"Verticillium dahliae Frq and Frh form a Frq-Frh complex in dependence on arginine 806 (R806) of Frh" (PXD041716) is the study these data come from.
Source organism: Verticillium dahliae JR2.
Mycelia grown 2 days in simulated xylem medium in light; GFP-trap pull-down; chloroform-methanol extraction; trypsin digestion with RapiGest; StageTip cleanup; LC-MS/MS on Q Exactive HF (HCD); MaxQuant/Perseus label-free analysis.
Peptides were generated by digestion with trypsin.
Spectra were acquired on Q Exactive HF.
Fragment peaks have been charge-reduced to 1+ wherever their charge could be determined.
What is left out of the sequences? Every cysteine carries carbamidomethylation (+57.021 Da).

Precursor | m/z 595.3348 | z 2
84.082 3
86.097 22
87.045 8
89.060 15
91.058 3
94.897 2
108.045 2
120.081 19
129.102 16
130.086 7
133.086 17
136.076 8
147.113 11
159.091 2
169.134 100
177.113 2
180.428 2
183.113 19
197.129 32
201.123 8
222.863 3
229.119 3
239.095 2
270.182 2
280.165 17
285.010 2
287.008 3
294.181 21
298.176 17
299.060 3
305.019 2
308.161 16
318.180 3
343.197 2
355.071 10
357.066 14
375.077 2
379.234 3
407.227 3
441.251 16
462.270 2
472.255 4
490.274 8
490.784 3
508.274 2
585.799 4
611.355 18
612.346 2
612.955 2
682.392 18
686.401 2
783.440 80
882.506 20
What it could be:
* [Gln->pyro-Glu]-QVPVTAGLFFK [high]
Chemical formula: C59H88N12O14 | Calculated mass: 1188.6543 Da | Precursor mass error: +0.6 ppm | Matched intensity: 78% | Bond coverage: 7 of 10 | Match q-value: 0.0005 | Protein's organism: Verticillium dahliae | Measured neutral mass: 1188.655 Da | Residues the ladder does not order: Q1-P3, G7-L8
Peak labels:
84.082: imm(K-NH3)
86.097: imm(L/I)
120.081: imm(F)
129.102: y1-H2O
130.086: y1-NH3
147.113: y1
169.134: int VP-CO
183.113: a2
197.129: int VP
201.123: int VT
280.165: a3
294.181: y2
298.176: int PVT
308.161: b3
318.180: int GLF
343.197: int TAGL
379.234: a4
407.227: b4
441.251: y3
508.274: b5
611.355: y5
682.392: y6
783.440: y7
882.506: y8